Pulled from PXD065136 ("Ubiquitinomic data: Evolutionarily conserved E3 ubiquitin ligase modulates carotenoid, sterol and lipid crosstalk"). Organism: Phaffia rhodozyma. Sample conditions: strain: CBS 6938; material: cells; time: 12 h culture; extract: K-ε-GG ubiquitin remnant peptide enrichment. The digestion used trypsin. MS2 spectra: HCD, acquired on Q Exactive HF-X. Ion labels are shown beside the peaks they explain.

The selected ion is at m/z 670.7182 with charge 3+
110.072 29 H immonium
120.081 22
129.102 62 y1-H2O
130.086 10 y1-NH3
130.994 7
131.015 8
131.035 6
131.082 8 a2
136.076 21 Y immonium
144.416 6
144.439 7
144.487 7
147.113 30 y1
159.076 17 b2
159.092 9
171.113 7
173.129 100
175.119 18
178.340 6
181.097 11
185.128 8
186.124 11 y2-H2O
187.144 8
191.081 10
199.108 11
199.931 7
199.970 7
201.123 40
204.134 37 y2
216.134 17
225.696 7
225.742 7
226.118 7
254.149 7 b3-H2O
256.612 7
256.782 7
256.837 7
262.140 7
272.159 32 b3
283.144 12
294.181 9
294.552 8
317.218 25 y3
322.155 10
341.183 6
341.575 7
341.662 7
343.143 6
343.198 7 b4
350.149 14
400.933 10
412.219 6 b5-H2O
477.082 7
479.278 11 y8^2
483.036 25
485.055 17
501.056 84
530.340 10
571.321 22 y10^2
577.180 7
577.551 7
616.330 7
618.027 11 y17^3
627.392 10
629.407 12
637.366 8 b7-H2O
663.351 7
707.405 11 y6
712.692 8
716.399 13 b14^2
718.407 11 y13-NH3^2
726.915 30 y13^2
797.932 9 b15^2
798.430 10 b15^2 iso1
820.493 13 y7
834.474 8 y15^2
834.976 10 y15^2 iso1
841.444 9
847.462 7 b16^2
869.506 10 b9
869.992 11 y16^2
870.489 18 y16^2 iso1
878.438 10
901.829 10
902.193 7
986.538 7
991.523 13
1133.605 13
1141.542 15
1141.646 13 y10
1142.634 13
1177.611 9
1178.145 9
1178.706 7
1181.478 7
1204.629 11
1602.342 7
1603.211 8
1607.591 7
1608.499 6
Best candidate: TGLASKPTLPSHLQYVLGK
Estimated confidence: very high
Calculated mass: 2009.1310 Da
Precursor mass error: +0.9 ppm
Source protein: Uncharacterized protein (A0A0F7SVD8)
Observed mass: 2009.133 Da